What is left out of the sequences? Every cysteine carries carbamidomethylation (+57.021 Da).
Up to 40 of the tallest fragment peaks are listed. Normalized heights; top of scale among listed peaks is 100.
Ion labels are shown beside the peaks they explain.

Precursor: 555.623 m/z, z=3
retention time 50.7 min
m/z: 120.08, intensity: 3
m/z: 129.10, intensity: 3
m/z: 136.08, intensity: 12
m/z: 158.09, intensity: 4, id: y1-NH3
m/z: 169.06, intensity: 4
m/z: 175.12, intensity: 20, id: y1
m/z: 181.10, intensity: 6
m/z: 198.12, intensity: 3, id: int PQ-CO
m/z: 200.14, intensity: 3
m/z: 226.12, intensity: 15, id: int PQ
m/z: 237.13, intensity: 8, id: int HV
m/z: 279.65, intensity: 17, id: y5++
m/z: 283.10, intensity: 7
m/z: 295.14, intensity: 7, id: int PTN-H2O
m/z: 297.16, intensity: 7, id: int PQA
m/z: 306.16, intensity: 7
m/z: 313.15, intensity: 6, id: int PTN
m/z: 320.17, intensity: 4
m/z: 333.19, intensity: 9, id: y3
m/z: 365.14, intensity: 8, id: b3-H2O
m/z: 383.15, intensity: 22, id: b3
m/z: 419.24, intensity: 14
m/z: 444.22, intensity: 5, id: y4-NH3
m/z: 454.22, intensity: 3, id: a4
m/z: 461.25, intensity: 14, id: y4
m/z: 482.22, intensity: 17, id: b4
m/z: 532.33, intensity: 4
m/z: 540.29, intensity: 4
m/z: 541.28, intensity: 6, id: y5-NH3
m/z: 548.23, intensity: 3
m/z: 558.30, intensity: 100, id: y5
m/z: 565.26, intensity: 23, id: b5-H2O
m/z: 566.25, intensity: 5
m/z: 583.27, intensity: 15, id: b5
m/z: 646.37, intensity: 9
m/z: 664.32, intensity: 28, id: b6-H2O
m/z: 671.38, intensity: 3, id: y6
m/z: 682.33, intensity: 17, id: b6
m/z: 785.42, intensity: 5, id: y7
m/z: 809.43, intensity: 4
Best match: NMHVTVPTNIPQASR - near certain, 99%
Modified residues: none
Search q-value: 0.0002
Protein: Flagellar filament outer layer protein FlaA, putative (TDE_1408, Q73MU9)
Position in protein: 162-176
Residues whose order the peaks leave open: N1-H3, P7-T8, A13-S14

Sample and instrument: Sampled organism(s): Treponema denticola ATCC 35405. Recorded for this sample: strain: ATCC 35405. Proteins were cut into peptides with trypsin. The instrument used was Q Exactive.